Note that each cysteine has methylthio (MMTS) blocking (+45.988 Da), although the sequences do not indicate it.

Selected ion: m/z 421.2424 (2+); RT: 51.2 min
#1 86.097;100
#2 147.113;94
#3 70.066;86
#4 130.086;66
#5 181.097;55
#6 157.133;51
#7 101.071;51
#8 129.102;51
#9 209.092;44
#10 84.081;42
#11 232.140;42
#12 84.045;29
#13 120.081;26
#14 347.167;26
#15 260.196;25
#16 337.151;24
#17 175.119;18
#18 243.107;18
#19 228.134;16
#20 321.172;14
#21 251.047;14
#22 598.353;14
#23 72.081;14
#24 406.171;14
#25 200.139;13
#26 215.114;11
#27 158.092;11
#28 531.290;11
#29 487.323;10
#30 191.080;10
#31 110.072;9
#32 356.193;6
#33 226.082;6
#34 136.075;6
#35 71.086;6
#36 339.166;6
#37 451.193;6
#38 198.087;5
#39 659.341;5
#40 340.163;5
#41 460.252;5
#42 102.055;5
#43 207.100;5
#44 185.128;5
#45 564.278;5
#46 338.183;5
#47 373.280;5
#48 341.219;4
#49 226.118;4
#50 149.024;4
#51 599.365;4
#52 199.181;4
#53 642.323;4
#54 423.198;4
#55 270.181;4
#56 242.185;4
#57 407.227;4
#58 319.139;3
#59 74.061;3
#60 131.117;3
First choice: QNPELLK
Est. probability: 95%
Lower-ranked matches: none found
Modifications: none; Molecular formula: C37H64N10O12; Monoisotopic mass: 840.4705 Da; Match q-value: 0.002; From protein: Zinc finger protein 518B (ZNF518B, Q9C0D4); Protein's organism: Homo sapiens; Residues the ladder does not order: Q1-N2
Ions assigned: immonium P at 70.07, immonium E-H2O at 84.05, immonium K-NH3 at 84.08, immonium L/I at 86.10, a1 at 101.07, immonium E at 102.06, y1-H2O at 129.10, y1-NH3 at 130.09, y1 at 147.11, a2 at 215.11, b2-NH3 at 226.08, y2-H2O at 242.19, b2 at 243.11, y2 at 260.20, b3 at 340.16, y3 at 373.28, b4-H2O at 451.19, b5-H2O at 564.28, y5 at 599.37

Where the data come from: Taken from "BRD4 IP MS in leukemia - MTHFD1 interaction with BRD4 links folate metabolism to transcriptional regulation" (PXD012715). Origin (species): Homo sapiens. Enzyme used for proteolysis: trypsin. The instrument was Q Exactive, and the fragmentation method was HCD.